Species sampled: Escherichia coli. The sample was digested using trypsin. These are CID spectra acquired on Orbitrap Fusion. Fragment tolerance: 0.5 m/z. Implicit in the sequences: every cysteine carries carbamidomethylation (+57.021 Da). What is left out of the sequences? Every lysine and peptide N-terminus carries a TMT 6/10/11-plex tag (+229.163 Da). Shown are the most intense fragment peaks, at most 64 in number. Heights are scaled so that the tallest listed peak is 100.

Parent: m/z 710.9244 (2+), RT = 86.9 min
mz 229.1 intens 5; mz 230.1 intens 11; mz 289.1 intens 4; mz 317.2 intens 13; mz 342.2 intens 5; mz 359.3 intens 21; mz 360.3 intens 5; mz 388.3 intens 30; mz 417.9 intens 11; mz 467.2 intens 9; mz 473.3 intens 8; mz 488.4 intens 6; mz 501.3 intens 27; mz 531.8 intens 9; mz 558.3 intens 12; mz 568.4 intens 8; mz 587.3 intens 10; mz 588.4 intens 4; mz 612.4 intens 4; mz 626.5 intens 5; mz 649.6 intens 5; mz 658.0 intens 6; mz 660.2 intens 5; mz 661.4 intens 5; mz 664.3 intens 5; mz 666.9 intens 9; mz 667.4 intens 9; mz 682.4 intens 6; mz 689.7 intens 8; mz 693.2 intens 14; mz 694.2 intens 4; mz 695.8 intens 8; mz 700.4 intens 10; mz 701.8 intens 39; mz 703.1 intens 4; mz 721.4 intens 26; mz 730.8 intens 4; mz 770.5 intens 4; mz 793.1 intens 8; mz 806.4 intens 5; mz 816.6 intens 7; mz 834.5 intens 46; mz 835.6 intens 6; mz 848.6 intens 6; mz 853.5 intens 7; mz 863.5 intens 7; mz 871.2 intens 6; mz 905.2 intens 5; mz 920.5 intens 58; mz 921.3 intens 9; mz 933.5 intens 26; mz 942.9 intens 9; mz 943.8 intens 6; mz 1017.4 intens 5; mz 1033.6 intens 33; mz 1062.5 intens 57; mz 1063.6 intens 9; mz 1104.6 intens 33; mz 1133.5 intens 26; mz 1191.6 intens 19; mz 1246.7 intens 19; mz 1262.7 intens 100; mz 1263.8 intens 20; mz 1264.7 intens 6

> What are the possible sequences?
SAIGYIVEALR (0.99)

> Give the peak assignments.
289.1  a1
317.2  b1
342.2  y3-NH3
359.3  y3
388.3  b2
473.3  a3
501.3  b3
558.3  b4
587.3  y5
588.4  y5 isotope
682.4  y6-H2O
700.4  y6
701.8  p-H2O^2
721.4  b5
806.4  a6
834.5  b6
835.6  b6 isotope
863.5  y7
920.5  y8
921.3  y8 isotope
933.5  b7
1033.6  y9
1062.5  b8
1063.6  b8 isotope
1104.6  y10
1133.5  b9
1246.7  b10

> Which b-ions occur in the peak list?
b1, b2, b3, b4, b5, b6, b7, b8, b9 and b10.